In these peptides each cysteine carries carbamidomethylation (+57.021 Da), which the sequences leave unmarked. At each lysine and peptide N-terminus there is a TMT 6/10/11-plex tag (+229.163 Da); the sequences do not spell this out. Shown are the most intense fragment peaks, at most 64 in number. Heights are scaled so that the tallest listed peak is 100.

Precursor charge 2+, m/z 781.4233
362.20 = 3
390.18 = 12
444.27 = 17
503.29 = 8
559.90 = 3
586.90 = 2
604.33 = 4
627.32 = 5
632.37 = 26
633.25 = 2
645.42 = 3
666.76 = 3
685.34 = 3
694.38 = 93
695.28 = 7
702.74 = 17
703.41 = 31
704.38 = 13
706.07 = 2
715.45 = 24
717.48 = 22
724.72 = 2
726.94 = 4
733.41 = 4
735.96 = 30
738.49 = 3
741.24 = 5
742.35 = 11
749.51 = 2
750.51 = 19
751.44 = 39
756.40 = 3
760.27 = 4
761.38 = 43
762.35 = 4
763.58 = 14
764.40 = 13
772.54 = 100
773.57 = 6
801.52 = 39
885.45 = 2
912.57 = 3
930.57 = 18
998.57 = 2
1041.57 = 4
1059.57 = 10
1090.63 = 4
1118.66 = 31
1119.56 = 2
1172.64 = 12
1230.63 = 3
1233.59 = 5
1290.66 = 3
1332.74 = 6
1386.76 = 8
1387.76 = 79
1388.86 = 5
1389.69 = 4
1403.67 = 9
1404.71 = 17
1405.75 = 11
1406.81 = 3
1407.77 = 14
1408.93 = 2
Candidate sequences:
- CLEEKPGDR (prob. 99%)
Theoretical neutral mass: 1560.8336 Da | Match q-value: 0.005 | Protein: Large ribosomal subunit protein uL2 (RPL8, P62917) | Position in protein: 115-123 | Organism: Homo sapiens
Peak labels:
772.54 precursor-H2O++
694.38 b8++
1387.76 b8
761.38 b4
801.52 y5
1118.66 b5
632.37 b3
930.57 y6
444.27 y4
1172.64 y8
390.18 b1
1059.57 y7
503.29 b2
1388.86 b8 isotope
604.33 a3
733.41 a4
762.35 b4 isotope
1090.63 a5
1041.57 y7-H2O
362.20 a1
912.57 y6-H2O
633.25 b3 isotope
1119.56 b5 isotope

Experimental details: The sample was obtained from Homo sapiens. The sample: fraction: 17. Proteins were digested with trypsin. Spectra were recorded on Orbitrap Fusion Lumos using CID fragmentation. The fragment scans are low resolution (about ±0.5 m/z).